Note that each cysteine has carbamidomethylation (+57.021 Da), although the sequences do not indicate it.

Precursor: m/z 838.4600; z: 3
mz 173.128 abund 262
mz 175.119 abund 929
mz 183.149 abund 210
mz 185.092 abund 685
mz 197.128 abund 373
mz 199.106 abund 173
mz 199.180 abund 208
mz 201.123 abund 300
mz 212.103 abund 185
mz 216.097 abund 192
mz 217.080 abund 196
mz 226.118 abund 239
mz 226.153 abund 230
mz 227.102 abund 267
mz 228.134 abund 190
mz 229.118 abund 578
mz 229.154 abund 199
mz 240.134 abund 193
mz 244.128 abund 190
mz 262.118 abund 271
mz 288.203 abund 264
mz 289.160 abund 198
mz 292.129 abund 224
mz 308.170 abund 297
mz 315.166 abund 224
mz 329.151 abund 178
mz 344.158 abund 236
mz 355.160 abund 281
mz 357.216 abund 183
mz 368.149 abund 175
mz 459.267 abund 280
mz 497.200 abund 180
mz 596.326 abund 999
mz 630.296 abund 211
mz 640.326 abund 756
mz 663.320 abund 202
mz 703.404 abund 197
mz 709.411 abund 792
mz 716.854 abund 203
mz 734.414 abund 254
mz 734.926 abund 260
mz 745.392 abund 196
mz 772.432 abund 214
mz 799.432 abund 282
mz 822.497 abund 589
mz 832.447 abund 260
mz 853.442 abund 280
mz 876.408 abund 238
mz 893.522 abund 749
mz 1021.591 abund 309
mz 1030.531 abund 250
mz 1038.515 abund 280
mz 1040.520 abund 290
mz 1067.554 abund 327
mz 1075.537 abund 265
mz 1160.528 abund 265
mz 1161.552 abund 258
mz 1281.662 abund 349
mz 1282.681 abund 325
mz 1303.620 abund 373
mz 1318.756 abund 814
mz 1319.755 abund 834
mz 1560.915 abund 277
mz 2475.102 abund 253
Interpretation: QTTSNLGHLNKPSIQALIHGLNR at M+1 [35%] or QTTSN[+0.9840]LGHLNKPSIQALIHGLNR [35%] or QTTSNLGHLN[+0.9840]KPSIQALIHGLNR [15%] or something unlisted [15%]
Ions assigned under the best match:
175.119	y1
289.160	y2
459.267	y4
596.326	y5
709.411	y6
822.497	y7
893.522	y8
1021.591	y9
1318.756	y12
772.432	y14-NH3^2+
212.103	b2-H2O
832.447	prec-NH3^3+
308.170	int LGH
315.166	int SNL
1319.755	y12 M+1

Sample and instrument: Biological source: Homo sapiens. Sample conditions: material: colon mucosa biopsy (sigmoid); clinical group: ulcerative colitis (non-inflamed tissue); method: nanoLC C18, Q Exactive Plus, positive DDA, label-free. Protease used: trypsin. The peptide ions were fragmented by HCD.